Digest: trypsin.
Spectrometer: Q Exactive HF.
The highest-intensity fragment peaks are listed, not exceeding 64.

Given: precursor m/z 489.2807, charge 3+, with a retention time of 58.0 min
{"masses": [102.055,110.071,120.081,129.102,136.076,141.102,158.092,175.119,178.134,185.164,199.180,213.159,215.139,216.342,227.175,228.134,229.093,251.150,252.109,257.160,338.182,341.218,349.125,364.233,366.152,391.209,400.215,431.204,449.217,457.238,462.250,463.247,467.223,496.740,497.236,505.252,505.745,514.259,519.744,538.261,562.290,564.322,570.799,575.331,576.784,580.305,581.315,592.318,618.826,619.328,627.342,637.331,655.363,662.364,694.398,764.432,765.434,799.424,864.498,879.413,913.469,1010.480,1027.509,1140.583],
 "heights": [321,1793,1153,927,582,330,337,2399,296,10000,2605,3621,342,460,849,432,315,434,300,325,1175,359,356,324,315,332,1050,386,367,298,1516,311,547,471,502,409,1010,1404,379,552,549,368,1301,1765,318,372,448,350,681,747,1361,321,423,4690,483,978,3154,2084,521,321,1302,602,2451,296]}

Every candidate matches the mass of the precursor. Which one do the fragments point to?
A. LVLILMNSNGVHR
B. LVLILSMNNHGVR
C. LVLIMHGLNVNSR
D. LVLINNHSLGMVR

Selected: D, LVLINNHSLGMVR. Matching the b and y ions to the spectrum gives 7 for A, 7 for B, 7 for C and 14 for D.

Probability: 0.99
Assignments: 185.164 a2, 662.364 y6, 213.159 b2, 199.180 internal LI-28, 1027.509 y9, 175.119 y1, 799.424 y7, 110.071 immonium H, 575.331 y5, 462.250 y4, 514.259 y9^2, 627.342 y11^2, 913.469 y8, 570.799 y10^2, 338.182 internal HSL, 400.215 y7^2, 505.745 y9-17^2, 227.175 internal LI, 619.328 y11-17^2 iso1, 618.826 y11-17^2, 1010.480 y9-17, 562.290 y10-17^2, 228.134 internal IN, 505.252 y9-18^2, 341.218 internal LIN, 158.092 y1-17, 391.209 y7-18^2, 257.160 y2-17, 229.093 internal NN, 366.152 internal NNH, 252.109 internal NH, 457.238 y8^2, 1140.583 y10